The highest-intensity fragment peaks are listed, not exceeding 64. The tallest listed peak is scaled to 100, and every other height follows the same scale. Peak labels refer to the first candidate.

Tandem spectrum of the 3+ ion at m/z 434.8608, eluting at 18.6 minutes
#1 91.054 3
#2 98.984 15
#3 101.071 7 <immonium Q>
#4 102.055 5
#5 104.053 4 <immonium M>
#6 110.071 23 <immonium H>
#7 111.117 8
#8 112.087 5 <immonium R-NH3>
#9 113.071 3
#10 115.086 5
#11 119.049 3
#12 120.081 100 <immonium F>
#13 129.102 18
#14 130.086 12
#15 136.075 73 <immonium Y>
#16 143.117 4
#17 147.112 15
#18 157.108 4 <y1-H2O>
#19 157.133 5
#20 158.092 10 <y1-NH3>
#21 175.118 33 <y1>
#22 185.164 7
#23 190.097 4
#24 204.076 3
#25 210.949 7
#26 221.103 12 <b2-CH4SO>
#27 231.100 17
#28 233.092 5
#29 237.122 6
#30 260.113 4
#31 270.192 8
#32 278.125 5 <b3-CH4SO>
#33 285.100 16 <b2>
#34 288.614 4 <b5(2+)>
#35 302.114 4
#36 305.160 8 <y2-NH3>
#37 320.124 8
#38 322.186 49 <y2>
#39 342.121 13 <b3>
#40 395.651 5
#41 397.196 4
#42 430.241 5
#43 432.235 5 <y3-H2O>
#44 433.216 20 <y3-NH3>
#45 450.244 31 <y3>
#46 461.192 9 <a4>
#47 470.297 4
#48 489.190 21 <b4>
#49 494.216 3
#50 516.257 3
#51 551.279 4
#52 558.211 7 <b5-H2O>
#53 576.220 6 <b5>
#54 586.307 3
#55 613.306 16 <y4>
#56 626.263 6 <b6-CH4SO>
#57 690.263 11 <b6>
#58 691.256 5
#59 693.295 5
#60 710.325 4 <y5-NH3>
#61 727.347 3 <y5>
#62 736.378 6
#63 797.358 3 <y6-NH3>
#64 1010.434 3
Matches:
  HM(+15.99)GFSNYQFR, probability 0.99
PTMs: oxidation on M2 | Elemental formula: C58H79N17O16S | Calculated monoisotopic mass: 1301.5611 Da | Intensity explained: 69% | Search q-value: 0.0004 | Taxon: Caulobacter vibrioides | Neutral mass: 1301.561 Da

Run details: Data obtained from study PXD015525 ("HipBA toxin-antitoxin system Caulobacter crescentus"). The sample material stems from Caulobacter vibrioides NA1000. Conditions of this sample: strain: NA1000; material: cells; genotype: wild type; time: exponential phase; medium: PYE; extract: SCX fraction, IMAC phosphopeptide enrichment. Proteins were subjected to digestion with trypsin. Spectra from Q Exactive, fragmentation method HCD.